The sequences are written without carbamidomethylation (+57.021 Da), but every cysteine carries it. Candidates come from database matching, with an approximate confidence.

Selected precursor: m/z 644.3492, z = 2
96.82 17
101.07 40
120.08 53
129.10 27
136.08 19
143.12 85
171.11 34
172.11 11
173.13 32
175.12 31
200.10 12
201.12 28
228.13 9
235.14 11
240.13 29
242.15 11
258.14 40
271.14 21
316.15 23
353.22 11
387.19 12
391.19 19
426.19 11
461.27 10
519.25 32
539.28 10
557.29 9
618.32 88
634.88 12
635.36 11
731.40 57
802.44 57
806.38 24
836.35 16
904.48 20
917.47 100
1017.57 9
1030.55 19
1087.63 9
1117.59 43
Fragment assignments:
101.07: imm Q
143.12: a2
171.11: b2
173.13: internal-IS-CO
175.12: y1
201.12: internal-IS
228.13: internal-VQ
240.13: b3-H2O
258.14: b3
316.15: internal-SLD
353.22: b4-H2O
387.19: internal-SLDA
391.19: y3
519.25: y4
539.28: b6-H2O
557.29: b6
618.32: y5
731.40: y6
802.44: y7
917.47: y8
1030.55: y9
1117.59: y10
Proposed peptide: GISLDAIVQSER
Estimated confidence: very strong, 99%
Not ruled out: none
Mods: none
Calculated monoisotopic mass: 1286.6830 Da
Precursor mass error: +0.6 ppm
Matched intensity: 73%
Bonds covered: 9 of 11
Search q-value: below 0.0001
Residues the ladder does not order: G1-I2, S10-E11

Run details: Conditions of this sample: organism: Synechococcus; treatment: cyanophage infection. The digestion used trypsin. Setup: Q Exactive, HCD.